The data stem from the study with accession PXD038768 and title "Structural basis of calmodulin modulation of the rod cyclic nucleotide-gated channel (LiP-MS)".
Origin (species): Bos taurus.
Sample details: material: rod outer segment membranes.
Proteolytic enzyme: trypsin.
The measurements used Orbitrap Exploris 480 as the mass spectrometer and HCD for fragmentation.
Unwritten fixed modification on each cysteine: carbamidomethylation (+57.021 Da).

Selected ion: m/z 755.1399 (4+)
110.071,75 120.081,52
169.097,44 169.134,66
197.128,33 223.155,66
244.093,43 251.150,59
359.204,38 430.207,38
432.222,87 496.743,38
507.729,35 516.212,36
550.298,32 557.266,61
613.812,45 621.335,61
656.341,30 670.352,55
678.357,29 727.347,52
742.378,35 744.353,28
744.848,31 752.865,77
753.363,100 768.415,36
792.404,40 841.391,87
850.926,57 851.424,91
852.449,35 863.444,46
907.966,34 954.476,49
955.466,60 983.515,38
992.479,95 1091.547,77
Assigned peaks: y8 at 727.347; y9 at 841.391; y10 at 954.476; b2 at 251.150; b5 at 550.298; b6 at 621.335; b7 at 678.357; b8 at 792.404; b9 at 863.444; b9^2 at 432.222; b10^2 at 507.729; b11^2 at 557.266; b12^2 at 613.812; b13^2 at 670.352; b15^2 at 768.415; a2 at 223.155; internal PA at 169.097; internal PV-CO at 169.134; internal PV at 197.128; internal PAFN at 430.207; Imm-H at 110.071; Imm-F at 120.081
Peptide call: HIADLAGNAEVILPVPAFNVINGGSHAGNK and a sodium ion in place of a proton (+21.982 Da), position not fixed by the fragments (prob. 90%)
Protein: Alpha-enolase (ENO1, Q9XSJ4)
Position in protein: 133-162
Protein's organism: Bos taurus
Observed mass: 3016.530 Da